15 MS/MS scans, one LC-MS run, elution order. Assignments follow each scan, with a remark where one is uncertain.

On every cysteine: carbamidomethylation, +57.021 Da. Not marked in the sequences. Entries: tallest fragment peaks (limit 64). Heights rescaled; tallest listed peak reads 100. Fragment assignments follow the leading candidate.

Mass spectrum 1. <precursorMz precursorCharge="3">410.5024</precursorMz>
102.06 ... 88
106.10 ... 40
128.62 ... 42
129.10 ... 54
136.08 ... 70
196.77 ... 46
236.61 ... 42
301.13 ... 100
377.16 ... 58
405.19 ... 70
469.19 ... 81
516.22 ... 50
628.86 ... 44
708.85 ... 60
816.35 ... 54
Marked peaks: 469.19 -> y3 +M[Oxidation]M[Oxidation]R, 301.13 -> b2 +YH, 405.19 -> y3-CH4SO, 102.06 -> immonium E, 136.08 -> immonium Y
Peptide: YHTETEM[Oxidation]M[Oxidation]R
Chance of being right: 0.90
Modified residues: oxidation on M7 and oxidation on M8 | Theoretical neutral mass: 1228.4853 Da

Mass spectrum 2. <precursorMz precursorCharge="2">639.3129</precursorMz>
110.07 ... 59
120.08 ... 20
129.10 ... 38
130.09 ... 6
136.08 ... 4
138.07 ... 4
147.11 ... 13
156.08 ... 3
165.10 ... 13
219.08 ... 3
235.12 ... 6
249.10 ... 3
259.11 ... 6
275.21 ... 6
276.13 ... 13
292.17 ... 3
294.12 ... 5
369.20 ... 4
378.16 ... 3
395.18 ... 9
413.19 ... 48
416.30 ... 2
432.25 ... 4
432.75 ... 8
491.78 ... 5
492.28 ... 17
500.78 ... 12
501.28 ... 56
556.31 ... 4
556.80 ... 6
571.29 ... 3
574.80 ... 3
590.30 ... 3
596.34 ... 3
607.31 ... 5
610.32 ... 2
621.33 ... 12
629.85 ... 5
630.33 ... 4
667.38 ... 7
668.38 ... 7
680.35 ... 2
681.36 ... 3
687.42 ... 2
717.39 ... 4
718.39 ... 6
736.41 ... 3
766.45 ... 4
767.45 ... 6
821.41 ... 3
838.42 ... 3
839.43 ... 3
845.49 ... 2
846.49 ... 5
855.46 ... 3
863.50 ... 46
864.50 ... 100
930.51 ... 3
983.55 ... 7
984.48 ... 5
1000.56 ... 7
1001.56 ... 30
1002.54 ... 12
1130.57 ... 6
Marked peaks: 147.11 -> y1 +K, 416.30 -> y3 +IR, 687.42 -> y6 +GVD, 930.51 -> y8 +NE, 1130.57 -> y10 +AE, 219.08 -> b2 +M[Oxidation]A, 129.10 -> y1-H2O, 130.09 -> y1-NH3, 607.31 -> parent-CH4SO++
Peptide: M[Oxidation]AENEGVDIRK
Chance of being right: 0.65
Likely also present: FQHPVAGTYKK [z=2] - 275.21 -> y2, 276.13 -> b2, 413.19 -> b3, 596.34 -> y5, 667.38 -> y6, 680.35 -> b6, 838.42 -> b8, 863.50 -> y8, 1000.56 -> y9

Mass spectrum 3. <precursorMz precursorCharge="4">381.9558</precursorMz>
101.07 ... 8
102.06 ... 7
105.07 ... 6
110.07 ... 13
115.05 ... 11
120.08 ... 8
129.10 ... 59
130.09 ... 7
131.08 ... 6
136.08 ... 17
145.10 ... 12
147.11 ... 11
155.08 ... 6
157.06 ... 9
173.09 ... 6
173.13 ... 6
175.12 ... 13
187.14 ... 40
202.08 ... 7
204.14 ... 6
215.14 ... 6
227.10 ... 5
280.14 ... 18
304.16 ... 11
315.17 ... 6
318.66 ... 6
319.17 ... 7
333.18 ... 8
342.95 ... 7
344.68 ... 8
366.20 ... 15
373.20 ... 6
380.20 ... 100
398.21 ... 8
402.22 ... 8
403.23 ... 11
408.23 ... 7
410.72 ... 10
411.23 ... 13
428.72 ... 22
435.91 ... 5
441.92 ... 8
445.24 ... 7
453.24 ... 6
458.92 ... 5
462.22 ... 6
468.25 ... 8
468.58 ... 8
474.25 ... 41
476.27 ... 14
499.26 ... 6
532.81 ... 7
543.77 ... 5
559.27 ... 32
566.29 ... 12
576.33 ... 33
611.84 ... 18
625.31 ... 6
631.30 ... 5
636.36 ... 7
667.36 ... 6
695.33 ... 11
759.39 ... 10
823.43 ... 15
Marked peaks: 175.12 -> y1 +R, 304.16 -> y2 +E, 403.23 -> y3 +V, 566.29 -> y4 +Y, 695.33 -> y5 +E, 823.43 -> y6 +K, 476.27 -> y7++ +K, 532.81 -> y8++ +L, 576.33 -> y9++ +S, 611.84 -> y10++ +A, 408.23 -> y10+++, 441.92 -> y11+++ +T, 202.08 -> b2 +SN, 102.06 -> immonium E, 136.08 -> immonium Y
Peptide: SNTASLKKEYVER
Chance of being right: 0.99
Modified residues: none | Theoretical neutral mass: 1523.7944 Da | Species: Bacteroides intestinalis
Likely also present: KGPNHGPAPIPEEGK [z=4] - 147.11 -> y1, 204.14 -> y2, 333.18 -> y3, 462.22 -> y4, 559.27 -> y5, 759.39 -> b8

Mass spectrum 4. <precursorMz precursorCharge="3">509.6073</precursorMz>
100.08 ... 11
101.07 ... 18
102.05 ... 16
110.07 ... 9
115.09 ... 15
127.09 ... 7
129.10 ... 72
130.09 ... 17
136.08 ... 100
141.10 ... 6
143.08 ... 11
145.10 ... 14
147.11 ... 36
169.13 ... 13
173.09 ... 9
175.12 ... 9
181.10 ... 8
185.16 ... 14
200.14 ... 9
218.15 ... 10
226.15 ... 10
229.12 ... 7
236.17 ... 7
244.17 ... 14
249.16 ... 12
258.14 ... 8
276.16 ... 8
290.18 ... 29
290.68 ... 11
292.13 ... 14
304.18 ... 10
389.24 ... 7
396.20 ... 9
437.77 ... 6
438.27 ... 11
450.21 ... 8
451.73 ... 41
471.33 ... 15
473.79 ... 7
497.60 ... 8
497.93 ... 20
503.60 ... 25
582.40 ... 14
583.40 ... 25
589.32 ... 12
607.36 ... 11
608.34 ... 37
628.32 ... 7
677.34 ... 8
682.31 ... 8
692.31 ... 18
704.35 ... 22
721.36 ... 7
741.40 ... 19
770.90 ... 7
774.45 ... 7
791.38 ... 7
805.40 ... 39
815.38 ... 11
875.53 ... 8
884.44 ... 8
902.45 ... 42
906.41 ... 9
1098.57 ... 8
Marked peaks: 147.11 -> y1 +K, 276.16 -> y2 +E, 389.24 -> y3 +I, 589.32 -> y5 +AE, 704.35 -> y6 +D, 805.40 -> y7 +T, 902.45 -> y8 +P, 451.73 -> y8++, 1098.57 -> y10 +PV, 129.10 -> y1-H2O, 130.09 -> y1-NH3, 258.14 -> y2-H2O, 884.44 -> y8-H2O, 607.36 -> b6-H2O, 608.34 -> b6-NH3, 304.18 -> b6-H2O++, 101.07 -> a1, 503.60 -> parent-H2O+++, 102.05 -> immonium E
Peptide: QTAKPVPTDAEIEK
Chance of being right: 0.99
Modified residues: none | Theoretical neutral mass: 1525.7988 Da

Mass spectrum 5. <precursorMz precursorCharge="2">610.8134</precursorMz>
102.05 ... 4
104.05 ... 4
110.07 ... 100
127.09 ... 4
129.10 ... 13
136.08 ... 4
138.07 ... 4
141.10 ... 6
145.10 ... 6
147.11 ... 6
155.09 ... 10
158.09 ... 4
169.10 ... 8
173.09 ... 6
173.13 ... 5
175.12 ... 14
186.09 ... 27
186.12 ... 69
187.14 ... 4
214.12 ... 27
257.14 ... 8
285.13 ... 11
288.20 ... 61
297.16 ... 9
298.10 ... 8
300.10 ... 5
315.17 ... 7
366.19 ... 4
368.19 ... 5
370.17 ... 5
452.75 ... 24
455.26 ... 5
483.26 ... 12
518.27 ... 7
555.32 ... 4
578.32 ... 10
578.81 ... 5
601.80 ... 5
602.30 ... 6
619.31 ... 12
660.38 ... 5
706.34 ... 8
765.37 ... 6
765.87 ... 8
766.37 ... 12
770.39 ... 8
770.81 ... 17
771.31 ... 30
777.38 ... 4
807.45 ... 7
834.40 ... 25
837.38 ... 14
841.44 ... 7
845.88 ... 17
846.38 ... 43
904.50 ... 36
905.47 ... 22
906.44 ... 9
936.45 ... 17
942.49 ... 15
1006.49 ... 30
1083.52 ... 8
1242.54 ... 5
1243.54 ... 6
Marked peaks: 175.12 -> y1 +R, 660.38 -> y6, 807.45 -> y7 +F, 904.50 -> y8 +P, 452.75 -> y8++, 518.27 -> y9++ +M, 186.09 -> b2 +AN, 158.09 -> a2, 602.30 -> parent-NH3++, 104.05 -> immonium M
Peptide: ANMPFANTAKR
Chance of being right: 0.99
Modified residues: none | Theoretical neutral mass: 1219.6132 Da
Likely also present: NVTAGASPM[Oxidation]DIK [z=2] - 147.11 -> y1, 214.12 -> b2, 315.17 -> b3, 619.31 -> y5, 706.34 -> y6, 777.38 -> y7, 834.40 -> y8, 1006.49 -> y10

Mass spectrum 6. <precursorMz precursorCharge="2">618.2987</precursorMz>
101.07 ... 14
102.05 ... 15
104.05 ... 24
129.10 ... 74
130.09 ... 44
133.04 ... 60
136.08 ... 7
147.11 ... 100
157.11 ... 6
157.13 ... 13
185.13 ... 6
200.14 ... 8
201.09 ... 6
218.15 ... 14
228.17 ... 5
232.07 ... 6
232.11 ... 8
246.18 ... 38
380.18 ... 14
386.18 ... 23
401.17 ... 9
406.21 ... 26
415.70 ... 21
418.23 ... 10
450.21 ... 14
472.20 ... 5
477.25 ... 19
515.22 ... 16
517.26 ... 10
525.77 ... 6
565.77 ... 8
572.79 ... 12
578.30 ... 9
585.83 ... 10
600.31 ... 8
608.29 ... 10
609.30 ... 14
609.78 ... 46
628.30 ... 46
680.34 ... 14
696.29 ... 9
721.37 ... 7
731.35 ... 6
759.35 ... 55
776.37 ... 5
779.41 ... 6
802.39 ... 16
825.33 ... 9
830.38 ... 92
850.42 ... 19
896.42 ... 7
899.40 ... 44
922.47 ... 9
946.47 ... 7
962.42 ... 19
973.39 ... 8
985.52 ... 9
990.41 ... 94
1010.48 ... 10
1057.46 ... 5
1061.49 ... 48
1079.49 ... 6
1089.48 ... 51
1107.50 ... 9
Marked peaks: 147.11 -> y1 +K, 246.18 -> y2 +V, 406.21 -> y3 +C, 477.25 -> y4 +A, 608.29 -> y5 +M, 721.37 -> y6 +I, 850.42 -> y7 +E, 1079.49 -> y9 +ND, 386.18 -> b3 +RND, 515.22 -> b4 +E, 628.30 -> b5 +I, 759.35 -> b6 +M, 380.18 -> b6++, 830.38 -> b7 +A, 415.70 -> b7++, 990.41 -> b8 +C, 1089.48 -> b9 +V, 129.10 -> y1-H2O, 130.09 -> y1-NH3, 228.17 -> y2-H2O, 973.39 -> b8-NH3, 600.31 -> a5, 731.35 -> a6, 802.39 -> a7, 962.42 -> a8, 1061.49 -> a9, 609.30 -> parent-H2O++, 609.78 -> parent-NH3++, 232.07 -> int AC, 472.20 -> int NDEI, 102.05 -> immonium E, 104.05 -> immonium M, 133.04 -> immonium C(cam)
Peptide: RNDEIMACVK
Chance of being right: 0.99
Modified residues: only the fixed ones | Theoretical neutral mass: 1234.5798 Da

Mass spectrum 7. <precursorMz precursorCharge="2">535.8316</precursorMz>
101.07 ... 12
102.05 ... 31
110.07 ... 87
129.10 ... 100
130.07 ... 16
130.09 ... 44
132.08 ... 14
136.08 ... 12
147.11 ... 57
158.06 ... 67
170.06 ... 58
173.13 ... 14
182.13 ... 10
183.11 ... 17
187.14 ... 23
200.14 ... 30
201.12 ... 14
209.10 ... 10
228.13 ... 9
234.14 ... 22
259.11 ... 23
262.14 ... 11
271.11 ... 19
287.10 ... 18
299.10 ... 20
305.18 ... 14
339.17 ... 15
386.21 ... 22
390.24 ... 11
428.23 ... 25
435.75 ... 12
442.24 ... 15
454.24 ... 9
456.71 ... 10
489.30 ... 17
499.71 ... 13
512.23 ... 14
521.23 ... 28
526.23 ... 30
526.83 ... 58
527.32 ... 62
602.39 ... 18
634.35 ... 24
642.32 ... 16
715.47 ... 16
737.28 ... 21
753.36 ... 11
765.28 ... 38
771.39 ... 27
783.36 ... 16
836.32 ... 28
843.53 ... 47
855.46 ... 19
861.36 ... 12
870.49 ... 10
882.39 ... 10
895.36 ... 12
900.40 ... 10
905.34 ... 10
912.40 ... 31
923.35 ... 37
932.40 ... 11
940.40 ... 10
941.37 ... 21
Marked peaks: 147.11 -> y1 +K, 262.14 -> y2 +D, 390.24 -> y3 +K, 489.30 -> y4 +V, 602.39 -> y5 +L, 715.47 -> y6 +L, 843.53 -> y8 +GA, 228.13 -> b2 +QV, 129.10 -> y1-H2O, 130.09 -> y1-NH3, 339.17 -> b4-NH3, 101.07 -> a1, 200.14 -> a2, 526.83 -> parent-H2O++, 527.32 -> parent-NH3++
Peptide: QVGALLVKDK
Chance of being right: 0.50
Close rivals: QVGALIVKDK [0.50]

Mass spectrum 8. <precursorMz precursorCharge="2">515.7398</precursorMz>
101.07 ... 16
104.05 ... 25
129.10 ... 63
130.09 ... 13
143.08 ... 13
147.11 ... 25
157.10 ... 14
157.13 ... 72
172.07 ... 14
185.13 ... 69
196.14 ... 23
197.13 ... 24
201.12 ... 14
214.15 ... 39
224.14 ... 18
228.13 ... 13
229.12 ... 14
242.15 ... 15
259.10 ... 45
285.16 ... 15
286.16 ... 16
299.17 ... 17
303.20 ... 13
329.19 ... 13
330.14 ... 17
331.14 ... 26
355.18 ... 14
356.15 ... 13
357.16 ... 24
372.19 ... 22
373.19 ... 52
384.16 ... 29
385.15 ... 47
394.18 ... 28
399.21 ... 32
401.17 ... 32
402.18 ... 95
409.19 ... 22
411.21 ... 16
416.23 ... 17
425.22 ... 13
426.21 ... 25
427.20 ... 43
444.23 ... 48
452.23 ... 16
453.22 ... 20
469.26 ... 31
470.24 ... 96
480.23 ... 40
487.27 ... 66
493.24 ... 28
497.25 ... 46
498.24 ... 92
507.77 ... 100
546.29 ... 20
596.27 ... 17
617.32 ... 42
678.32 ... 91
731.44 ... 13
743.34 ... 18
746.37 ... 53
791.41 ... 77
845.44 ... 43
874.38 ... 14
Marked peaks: 147.11 -> y1 +K, 596.27 -> y6, 743.34 -> y7 +F, 874.38 -> y8 +M, 157.10 -> b2 +GV, 130.09 -> y1-NH3, 129.10 -> a2, 104.05 -> immonium M
Peptide: GVMFSSGAM[Oxidation]K
Chance of being right: 0.90
Modified residues: oxidation on M9 | Theoretical neutral mass: 1029.4623 Da

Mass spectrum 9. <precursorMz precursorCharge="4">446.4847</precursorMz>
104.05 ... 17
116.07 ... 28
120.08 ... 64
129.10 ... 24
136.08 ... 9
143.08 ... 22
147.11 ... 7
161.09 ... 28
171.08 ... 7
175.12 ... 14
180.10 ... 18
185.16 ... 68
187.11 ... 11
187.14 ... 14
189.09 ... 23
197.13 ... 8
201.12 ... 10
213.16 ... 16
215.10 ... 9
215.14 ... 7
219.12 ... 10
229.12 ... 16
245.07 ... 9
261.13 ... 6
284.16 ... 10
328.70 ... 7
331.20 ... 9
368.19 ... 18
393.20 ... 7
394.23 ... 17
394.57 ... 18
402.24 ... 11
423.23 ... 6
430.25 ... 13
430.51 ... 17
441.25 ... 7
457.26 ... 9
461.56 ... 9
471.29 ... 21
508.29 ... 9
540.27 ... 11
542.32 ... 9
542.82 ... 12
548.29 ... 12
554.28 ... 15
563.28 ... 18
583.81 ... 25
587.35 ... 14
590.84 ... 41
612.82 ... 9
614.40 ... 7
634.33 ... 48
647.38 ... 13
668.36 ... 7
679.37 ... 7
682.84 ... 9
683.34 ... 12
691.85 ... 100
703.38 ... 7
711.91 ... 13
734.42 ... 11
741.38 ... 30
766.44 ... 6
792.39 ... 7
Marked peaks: 175.12 -> y1 +R, 668.36 -> y5, 548.29 -> y9++, 583.81 -> y10++ +A, 634.33 -> y11++ +T, 423.23 -> y11+++, 691.85 -> y12++ +D, 461.56 -> y12+++, 741.38 -> y13++ +V, 189.09 -> b2 +ST, 682.84 -> y12-H2O++, 171.08 -> b2-H2O, 284.16 -> b3-H2O, 161.09 -> a2, 104.05 -> immonium M, 120.08 -> immonium F, 683.34 -> y12-H2O++ isotope
Peptide: STLVDTAGRVDKFMSR
Chance of being right: 0.99
Modified residues: none | Theoretical neutral mass: 1781.9094 Da
Likely also present: LVEDFFGKAPSK [z=3] - 147.11 -> y1, 213.16 -> b2, 331.20 -> y3, 402.24 -> y4, 587.35 -> y6, 734.42 -> y7

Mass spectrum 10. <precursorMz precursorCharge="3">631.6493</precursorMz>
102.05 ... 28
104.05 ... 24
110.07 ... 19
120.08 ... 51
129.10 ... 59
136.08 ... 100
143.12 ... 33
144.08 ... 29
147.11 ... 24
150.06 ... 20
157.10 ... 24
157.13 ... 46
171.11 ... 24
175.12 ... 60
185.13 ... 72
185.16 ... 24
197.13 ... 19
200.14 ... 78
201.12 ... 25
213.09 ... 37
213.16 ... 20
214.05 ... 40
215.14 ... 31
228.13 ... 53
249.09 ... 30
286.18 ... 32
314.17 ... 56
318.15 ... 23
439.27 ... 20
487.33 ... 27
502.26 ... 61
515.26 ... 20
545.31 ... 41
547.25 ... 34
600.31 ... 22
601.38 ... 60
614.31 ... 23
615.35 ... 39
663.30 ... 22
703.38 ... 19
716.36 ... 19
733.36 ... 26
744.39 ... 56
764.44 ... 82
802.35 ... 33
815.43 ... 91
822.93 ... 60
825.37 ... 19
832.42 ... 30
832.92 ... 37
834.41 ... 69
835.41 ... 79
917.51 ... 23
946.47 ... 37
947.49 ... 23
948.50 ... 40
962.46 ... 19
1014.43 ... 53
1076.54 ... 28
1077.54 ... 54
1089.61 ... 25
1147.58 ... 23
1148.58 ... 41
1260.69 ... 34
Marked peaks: 147.11 -> y1 +K, 703.38 -> y6, 917.51 -> y8 +TL, 1260.69 -> y11 +PFV, 822.93 -> y15++, 249.09 -> b2 +TM[Oxidation], 129.10 -> y1-H2O, 318.15 -> a3, 102.05 -> immonium E, 104.05 -> immonium M, 120.08 -> immonium F
Peptide: TM[Oxidation]PEGTPFVTLDGVERK
Chance of being right: 0.90
Modified residues: oxidation on M2 | Theoretical neutral mass: 1891.9350 Da | Species: Bacteroides intestinalis
Likely also present: GIM[Oxidation]MAELPTER [z=2] - 171.11 -> b2, 175.12 -> y1, 502.26 -> y4, 615.35 -> y5, 744.39 -> y6, 815.43 -> y7, 946.47 -> y8

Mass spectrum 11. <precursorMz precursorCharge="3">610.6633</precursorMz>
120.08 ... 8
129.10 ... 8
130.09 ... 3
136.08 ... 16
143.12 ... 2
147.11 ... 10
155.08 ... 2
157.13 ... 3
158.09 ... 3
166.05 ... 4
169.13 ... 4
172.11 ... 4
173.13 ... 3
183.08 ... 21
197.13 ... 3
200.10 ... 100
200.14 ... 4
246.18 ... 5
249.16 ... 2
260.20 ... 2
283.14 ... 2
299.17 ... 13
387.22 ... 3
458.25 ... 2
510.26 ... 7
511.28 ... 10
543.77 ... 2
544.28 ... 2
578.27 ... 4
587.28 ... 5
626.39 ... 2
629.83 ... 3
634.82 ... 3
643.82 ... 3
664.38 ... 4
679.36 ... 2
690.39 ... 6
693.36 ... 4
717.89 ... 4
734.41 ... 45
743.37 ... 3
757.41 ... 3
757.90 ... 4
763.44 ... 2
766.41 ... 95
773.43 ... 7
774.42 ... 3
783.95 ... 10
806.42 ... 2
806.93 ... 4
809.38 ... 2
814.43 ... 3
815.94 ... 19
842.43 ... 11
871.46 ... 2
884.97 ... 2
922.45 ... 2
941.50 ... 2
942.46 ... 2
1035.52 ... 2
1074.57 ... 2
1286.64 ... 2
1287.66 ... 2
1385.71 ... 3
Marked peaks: 147.11 -> y1 +K, 246.18 -> y2 +V, 690.39 -> y6, 1074.57 -> y10, 717.89 -> y13++ +GFR, 766.41 -> y14++ +P, 511.28 -> y14+++, 815.94 -> y15++ +V, 200.10 -> b2 +AQ, 299.17 -> b3 +V, 842.43 -> b16++, 129.10 -> y1-H2O, 130.09 -> y1-NH3, 626.39 -> y6-CH4SO, 734.41 -> y14-CH4SO++, 757.41 -> y14-H2O++, 757.90 -> y14-NH3++, 783.95 -> y15-CH4SO++, 806.93 -> y15-H2O++, 871.46 -> y16-NH3++, 183.08 -> b2-NH3, 172.11 -> a2, 155.08 -> int PG, 169.13 -> int VP-CO, 197.13 -> int VP, 458.25 -> int PGFR, 544.28 -> int PM[Oxidation]SLV, 120.08 -> immonium F
Peptide: AQVPGFRPGMVPM[Oxidation]SLVK
Chance of being right: 0.85
Modified residues: oxidation on M13 | Theoretical neutral mass: 1828.9692 Da

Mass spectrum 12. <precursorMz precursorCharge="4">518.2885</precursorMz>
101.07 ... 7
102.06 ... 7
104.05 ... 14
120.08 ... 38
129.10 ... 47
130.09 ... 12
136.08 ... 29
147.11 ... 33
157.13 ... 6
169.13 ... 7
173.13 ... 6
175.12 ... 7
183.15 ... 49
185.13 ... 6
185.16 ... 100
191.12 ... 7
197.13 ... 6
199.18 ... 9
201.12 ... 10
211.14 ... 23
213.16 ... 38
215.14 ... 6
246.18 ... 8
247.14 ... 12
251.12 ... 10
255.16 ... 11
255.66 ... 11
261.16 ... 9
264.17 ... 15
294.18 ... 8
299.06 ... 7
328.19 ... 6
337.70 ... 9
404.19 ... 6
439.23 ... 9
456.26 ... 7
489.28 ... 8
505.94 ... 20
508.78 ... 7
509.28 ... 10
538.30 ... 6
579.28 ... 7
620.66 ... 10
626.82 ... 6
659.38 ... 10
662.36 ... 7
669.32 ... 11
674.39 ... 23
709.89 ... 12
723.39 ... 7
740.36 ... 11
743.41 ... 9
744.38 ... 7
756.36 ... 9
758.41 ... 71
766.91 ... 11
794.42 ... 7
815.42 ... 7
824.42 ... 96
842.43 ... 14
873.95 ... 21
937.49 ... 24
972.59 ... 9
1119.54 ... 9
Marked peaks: 147.11 -> y1 +K, 246.18 -> y2 +V, 674.39 -> y6, 337.70 -> y6++, 709.89 -> y13++, 758.41 -> y14++ +P, 505.94 -> y14+++, 328.19 -> b3 +QKA, 456.26 -> b4 +Q, 129.10 -> y1-H2O, 130.09 -> y1-NH3, 215.14 -> y4-NH3++, 120.08 -> b2-H2O++, 439.23 -> b4-NH3, 538.30 -> b5-NH3, 101.07 -> a1, 104.05 -> immonium M
Peptide: QKAQVPGFRPGMVPMSLVK
Chance of being right: 0.90
Modified residues: none | Theoretical neutral mass: 2069.1278 Da

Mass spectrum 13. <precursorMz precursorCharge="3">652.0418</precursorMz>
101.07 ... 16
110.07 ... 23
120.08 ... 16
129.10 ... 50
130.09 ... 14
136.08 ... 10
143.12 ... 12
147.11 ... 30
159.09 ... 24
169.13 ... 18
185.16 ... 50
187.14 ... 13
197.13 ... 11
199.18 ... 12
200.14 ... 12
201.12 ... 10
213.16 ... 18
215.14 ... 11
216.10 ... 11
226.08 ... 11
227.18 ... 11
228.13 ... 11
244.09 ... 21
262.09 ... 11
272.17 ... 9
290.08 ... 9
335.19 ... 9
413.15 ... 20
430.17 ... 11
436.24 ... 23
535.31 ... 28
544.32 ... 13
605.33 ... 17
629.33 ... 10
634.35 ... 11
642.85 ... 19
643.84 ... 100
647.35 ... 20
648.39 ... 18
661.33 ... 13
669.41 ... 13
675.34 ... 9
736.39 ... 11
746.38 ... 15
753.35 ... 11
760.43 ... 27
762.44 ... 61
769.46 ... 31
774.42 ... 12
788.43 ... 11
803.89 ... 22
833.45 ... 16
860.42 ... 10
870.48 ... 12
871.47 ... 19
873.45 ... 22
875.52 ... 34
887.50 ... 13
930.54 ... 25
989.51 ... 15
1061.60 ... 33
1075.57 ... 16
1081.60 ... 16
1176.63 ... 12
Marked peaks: 147.11 -> y1 +K, 647.35 -> y5, 760.43 -> y6 +I, 930.54 -> y8 +GI, 769.46 -> b7, 1081.60 -> b11, 130.09 -> y1-NH3, 129.10 -> a2, 216.10 -> int SAG, 110.07 -> immonium H, 136.08 -> immonium Y
Peptide: VGIRETLPSAGIISYLHK
Chance of being right: 0.90
Modified residues: none | Theoretical neutral mass: 1953.1047 Da

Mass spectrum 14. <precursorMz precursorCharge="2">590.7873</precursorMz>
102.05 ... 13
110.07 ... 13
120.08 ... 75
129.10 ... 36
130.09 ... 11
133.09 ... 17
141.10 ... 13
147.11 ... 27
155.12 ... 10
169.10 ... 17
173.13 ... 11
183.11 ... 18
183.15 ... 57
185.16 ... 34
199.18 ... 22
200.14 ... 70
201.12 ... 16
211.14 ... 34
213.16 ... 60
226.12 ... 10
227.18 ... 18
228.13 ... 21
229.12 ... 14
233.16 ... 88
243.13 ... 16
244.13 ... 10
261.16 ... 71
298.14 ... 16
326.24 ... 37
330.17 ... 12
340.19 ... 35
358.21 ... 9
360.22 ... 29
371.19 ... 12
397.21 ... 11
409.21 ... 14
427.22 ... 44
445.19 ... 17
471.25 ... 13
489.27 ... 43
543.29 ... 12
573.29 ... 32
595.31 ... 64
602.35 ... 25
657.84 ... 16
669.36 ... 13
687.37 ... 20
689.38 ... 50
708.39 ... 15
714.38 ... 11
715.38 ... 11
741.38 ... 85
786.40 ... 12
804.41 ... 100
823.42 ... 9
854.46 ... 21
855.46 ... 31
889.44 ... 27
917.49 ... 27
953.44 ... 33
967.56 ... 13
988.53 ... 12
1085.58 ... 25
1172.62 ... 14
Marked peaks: 147.11 -> y1 +K, 953.44 -> y8, 228.13 -> b2 +NL, 129.10 -> y1-H2O, 130.09 -> y1-NH3, 889.44 -> y8-CH4SO, 200.14 -> a2
Peptide: NLGDIM[Oxidation]NLM[Oxidation]K
Chance of being right: 0.60
Likely also present: IFPIESPAIDSIEVNK [z=3] - 261.16 -> y2, 358.21 -> b3, 360.22 -> y3, 489.27 -> y4, 602.35 -> y5, 687.37 -> b6, 689.38 -> y6, 804.41 -> y7, 855.46 -> b8, 917.49 -> y8, 988.53 -> y9, 1085.58 -> y10, 1172.62 -> y11

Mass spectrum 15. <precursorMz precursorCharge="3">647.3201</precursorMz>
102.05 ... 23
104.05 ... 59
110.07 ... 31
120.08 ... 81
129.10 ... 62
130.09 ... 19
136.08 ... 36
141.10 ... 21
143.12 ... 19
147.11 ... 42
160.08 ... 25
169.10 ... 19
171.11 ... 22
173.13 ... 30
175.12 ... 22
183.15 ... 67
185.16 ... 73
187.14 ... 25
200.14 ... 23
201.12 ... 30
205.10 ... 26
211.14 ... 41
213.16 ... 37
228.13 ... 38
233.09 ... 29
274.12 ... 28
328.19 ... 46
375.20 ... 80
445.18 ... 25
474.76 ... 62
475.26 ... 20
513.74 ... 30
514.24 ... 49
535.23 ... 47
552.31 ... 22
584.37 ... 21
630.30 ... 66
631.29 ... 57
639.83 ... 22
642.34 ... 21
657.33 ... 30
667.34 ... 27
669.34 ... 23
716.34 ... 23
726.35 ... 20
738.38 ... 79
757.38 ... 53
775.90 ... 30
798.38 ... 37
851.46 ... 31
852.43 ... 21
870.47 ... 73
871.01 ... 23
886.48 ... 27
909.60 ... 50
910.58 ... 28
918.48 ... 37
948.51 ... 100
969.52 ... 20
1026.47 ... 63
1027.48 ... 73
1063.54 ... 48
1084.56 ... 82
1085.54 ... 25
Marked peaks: 147.11 -> y1 +K, 798.38 -> y7, 1026.47 -> y9 +PM, 513.74 -> y9++, 716.34 -> b7, 129.10 -> y1-H2O, 130.09 -> y1-NH3, 639.83 -> y12-NH3++, 104.05 -> immonium M, 120.08 -> immonium F, 1027.48 -> y9 isotope
Peptide: NATVQMAVVPMLCGSSFK
Chance of being right: 0.60

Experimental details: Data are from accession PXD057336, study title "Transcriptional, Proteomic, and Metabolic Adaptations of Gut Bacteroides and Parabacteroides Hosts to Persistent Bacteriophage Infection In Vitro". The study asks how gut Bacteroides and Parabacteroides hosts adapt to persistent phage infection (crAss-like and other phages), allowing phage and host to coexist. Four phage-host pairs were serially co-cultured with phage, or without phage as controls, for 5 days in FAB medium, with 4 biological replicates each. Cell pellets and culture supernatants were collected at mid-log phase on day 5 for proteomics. Digestion was done with trypsin. For these measurements the instrument was Orbitrap Exploris 480 and fragmentation was done by HCD.